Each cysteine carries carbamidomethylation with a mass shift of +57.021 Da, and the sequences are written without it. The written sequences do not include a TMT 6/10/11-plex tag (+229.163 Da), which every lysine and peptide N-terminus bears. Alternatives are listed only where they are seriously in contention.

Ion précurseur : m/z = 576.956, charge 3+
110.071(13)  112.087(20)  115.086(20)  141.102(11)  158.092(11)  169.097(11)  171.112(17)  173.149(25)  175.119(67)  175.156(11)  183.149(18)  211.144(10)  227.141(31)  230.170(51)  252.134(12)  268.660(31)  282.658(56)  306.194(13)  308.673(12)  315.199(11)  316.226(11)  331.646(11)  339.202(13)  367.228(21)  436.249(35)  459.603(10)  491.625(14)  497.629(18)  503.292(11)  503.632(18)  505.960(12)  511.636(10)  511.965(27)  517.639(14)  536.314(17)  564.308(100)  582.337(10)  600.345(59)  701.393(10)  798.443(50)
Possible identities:
1. HS(+79.97)QPATPTPLQSR (confidence 90%)
Formula: C68[13C]4H119N21[15N]O25P
Monoisotopic mass: 1727.8559 Da
Share of listed intensity explained: 64%
Backbone bonds with an ion: 7 of 12
Source protein: PDZ and LIM domain protein 7 (PDLIM7, Q9NR12)
Location: 246-258
Taxon: Homo sapiens
Fragment assignments:
110.071(13) [Imm-H]  112.087(20) [Imm-R-NH3]  115.086(20) [?]  141.102(11) [internal PA-CO]  158.092(11) [y1-NH3]  169.097(11) [internal PA]  171.112(17) [?]  173.149(25) [?]  175.119(67) [y1]  175.156(11) [?]  183.149(18) [internal PL-CO]  211.144(10) [internal PL]  227.141(31) [?]  230.170(51) [tag ion]  252.134(12) [?]  268.660(31) [?]  282.658(56) [b3-H3PO4^2]  306.194(13) [?]  308.673(12) [?]  315.199(11) [?]  316.226(11) [?]  331.646(11) [b3^2]  339.202(13) [internal PLQ]  367.228(21) [b1]  436.249(35) [b2-H3PO4]  459.603(10) [?]  491.625(14) [?]  497.629(18) [?]  503.292(11) [y4]  503.632(18) [?]  505.960(12) [?]  511.636(10) [?]  511.965(27) [?]  517.639(14) [?]  536.314(17) [?]  564.308(100) [b3-H3PO4]  582.337(10) [y5-H2O]  600.345(59) [y5]  701.393(10) [y6]  798.443(50) [y7]

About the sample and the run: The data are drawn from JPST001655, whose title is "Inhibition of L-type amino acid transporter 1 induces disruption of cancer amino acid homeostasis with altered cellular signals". Source organism: Homo sapiens. Sample conditions: material: biliary tract cancer cells; strain: KKU-100; time: 15 min; extract: Fe(III)-IMAC phosphopeptide enrichment. The proteins underwent trypsin digestion. Mass spectrometer: Q Exactive.